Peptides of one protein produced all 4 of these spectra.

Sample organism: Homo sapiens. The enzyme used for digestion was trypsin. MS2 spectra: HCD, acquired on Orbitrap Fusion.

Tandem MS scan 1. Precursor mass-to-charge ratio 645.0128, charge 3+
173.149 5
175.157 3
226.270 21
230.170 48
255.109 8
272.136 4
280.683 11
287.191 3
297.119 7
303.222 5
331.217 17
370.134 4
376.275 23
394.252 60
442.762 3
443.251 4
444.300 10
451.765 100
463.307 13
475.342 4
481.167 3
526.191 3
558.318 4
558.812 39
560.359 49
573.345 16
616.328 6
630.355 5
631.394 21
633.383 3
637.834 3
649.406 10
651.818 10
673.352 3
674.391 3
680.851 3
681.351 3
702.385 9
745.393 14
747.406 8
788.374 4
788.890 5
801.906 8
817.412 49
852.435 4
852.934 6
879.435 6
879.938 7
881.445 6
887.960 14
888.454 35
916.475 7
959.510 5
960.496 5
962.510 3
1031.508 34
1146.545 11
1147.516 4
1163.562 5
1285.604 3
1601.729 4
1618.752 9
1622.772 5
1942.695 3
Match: [+229.1629]-TLEEDVDDRAPSK[+229.1629]
Certainty: 99%
Competing matches: none
Identified fragments: 230.170 [tag ion] | 272.136 [DR internal] | 280.683 [y3^2] | 303.222 [a1] | 331.217 [b1] | 376.275 [y1] | 394.252 [y5^2] | 442.762 [y6-H2O^2] | 443.251 [y6-NH3^2] | 444.300 [b2] | 451.765 [y6^2] | 463.307 [y2] | 558.812 [y8^2] | 560.359 [y3] | 573.345 [b3] | 616.328 [y9^2] | 631.394 [y4] | 651.818 [b9^2] | 674.391 [a4] | 680.851 [y10^2] | 681.351 [y10^2 iso1] | 702.385 [b4] | 801.906 [y12^2] | 817.412 [b5] | 916.475 [b6] | 1031.508 [b7] | 1285.604 [b9-NH3]

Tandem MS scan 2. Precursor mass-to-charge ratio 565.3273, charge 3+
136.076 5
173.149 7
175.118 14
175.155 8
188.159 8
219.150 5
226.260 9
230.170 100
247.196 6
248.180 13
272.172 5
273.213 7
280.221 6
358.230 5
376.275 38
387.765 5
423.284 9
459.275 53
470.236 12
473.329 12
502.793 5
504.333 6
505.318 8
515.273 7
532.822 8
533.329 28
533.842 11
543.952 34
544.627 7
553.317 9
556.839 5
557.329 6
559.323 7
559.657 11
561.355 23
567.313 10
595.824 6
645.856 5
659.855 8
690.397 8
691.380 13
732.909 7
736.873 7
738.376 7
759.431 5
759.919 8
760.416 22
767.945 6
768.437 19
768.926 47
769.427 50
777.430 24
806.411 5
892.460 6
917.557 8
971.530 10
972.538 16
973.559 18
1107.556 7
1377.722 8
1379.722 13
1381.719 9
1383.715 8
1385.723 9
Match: [+229.1629]-K[+229.1629]TNDSEGQK[+229.1629]
Certainty: 99%
Competing matches: none
Identified fragments: 230.170 [tag ion] | 376.275 [y1] | 459.275 [b4^2] | 502.793 [b5^2] | 504.333 [y2] | 559.323 [parent-H2O^3] | 559.657 [parent-NH3^3] | 561.355 [y3] | 567.313 [b6^2] | 595.824 [b7^2] | 659.855 [b8^2] | 690.397 [y4] | 777.430 [y5] | 892.460 [y6] | 1107.556 [y8]

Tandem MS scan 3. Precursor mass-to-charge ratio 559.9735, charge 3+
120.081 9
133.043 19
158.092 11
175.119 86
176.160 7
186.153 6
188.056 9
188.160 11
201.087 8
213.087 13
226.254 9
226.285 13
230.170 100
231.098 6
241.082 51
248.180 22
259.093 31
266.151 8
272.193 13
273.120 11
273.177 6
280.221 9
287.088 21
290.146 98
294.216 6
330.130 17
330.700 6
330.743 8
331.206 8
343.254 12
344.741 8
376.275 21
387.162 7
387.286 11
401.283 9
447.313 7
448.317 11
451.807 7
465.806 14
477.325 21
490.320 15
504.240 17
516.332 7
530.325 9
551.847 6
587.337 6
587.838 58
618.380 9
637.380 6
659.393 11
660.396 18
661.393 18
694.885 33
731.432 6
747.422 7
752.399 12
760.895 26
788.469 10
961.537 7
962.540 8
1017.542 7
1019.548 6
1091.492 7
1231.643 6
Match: [+229.1629]-K[+229.1629]TLEEDVDDR
Certainty: 99%
Competing matches: none
Identified fragments: 158.092 [y1-NH3] | 175.119 [y1] | 230.170 [tag ion] | 273.120 [y2-NH3] | 290.146 [y2] | 294.216 [b1^2] | 330.130 [DVD internal] | 344.741 [b2^2] | 387.162 [y3-H2O] | 401.283 [b3^2] | 465.806 [b4^2] | 504.240 [y4] | 530.325 [b5^2] | 587.838 [b6^2] | 694.885 [b8^2] | 752.399 [b9^2] | 1091.492 [y9]

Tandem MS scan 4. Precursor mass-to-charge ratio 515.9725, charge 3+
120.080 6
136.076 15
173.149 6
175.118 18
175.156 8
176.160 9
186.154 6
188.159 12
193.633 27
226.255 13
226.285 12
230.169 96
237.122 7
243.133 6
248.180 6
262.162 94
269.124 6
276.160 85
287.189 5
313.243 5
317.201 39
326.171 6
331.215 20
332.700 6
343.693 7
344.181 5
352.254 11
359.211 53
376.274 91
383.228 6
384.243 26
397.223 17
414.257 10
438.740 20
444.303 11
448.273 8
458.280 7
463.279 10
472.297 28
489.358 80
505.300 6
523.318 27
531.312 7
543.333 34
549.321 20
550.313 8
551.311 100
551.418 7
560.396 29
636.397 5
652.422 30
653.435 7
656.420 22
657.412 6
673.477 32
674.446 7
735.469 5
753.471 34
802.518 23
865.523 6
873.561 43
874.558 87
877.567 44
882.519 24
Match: [+229.1629]-SPHIETYLK[+229.1629]
Certainty: 99%
Competing matches: none
Identified fragments: 136.076 [Imm-Y] | 230.169 [tag ion] | 276.160 [b3^2] | 317.201 [b1] | 326.171 [IET-H2O internal] | 332.700 [b4^2] | 344.181 [IET internal] | 376.274 [y1] | 397.223 [b5^2] | 414.257 [b2] | 438.740 [b6-H2O^2] | 489.358 [y2] | 523.318 [a3] | 551.311 [b3] | 652.422 [y3] | 753.471 [y4] | 882.519 [y5]

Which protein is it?
Nucleolar GTP-binding protein 2 (GNL2, Q13823).

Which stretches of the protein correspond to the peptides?
SPHIETYLK (234-242), KTLEEDVDDR (641-650), TLEEDVDDRAPSK (642-654), KTNDSEGQK (713-721).

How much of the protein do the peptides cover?
4% coverage, from 32 of 731 residues.